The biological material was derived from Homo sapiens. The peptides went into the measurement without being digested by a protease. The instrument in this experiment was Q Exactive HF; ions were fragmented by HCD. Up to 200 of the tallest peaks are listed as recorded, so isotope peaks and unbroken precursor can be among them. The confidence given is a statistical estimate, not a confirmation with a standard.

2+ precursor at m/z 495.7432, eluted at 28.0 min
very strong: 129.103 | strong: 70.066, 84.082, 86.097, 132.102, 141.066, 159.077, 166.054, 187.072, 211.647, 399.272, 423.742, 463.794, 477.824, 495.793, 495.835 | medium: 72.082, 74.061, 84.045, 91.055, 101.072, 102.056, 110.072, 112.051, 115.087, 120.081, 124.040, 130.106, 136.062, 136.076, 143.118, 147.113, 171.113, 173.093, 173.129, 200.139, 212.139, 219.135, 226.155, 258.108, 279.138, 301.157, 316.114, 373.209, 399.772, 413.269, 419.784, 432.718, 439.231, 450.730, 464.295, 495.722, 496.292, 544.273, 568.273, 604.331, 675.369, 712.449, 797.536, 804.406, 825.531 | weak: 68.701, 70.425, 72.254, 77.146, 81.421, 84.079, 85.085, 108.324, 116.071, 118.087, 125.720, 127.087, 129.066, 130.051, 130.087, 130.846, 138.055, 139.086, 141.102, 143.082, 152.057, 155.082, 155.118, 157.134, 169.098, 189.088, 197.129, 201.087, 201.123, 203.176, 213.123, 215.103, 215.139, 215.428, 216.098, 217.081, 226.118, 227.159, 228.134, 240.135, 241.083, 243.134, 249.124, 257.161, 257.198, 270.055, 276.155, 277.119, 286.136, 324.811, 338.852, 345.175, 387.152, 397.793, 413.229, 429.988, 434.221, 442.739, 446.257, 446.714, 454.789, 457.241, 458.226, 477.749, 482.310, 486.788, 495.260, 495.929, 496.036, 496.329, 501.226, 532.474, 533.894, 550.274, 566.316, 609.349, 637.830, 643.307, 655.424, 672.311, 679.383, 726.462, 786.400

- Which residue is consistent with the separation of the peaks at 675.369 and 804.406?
  Observed difference: 129.037. Matching residue: glutamate (E). Residue mass: 129.043.

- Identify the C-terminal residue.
  Leucine or isoleucine [L/I].

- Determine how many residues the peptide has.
  Peptide length = 9 residues.

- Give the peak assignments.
  immonium K-NH3 (84.082), a2 (159.077), b2 (187.072), immonium L/I (86.097), y1 (132.102), immonium E (102.056), y2 (219.135), y7 (804.406), immonium E-H2O (84.045), b3 (316.114), y6 (675.369), immonium Q (101.072), y5 (604.331), b6 (643.307), y2-H2O (201.123), b5-H2O++ (249.124), y4-H2O (458.226), EAKQ internal (457.241), y7-H2O (786.400), b4 (387.152), immonium K-NH3 iso1 (85.085)

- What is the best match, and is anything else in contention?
  GEEAKQESL, probability 99%

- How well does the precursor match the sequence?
  The theoretical value, m/z 495.7406, yields a relative error of +5.3 ppm.

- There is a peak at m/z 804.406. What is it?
  That peak, m/z 804.406, is y7: the last 7 residues (EAKQESL), charge 1+.

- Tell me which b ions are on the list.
  b2, b3, b4 and b6.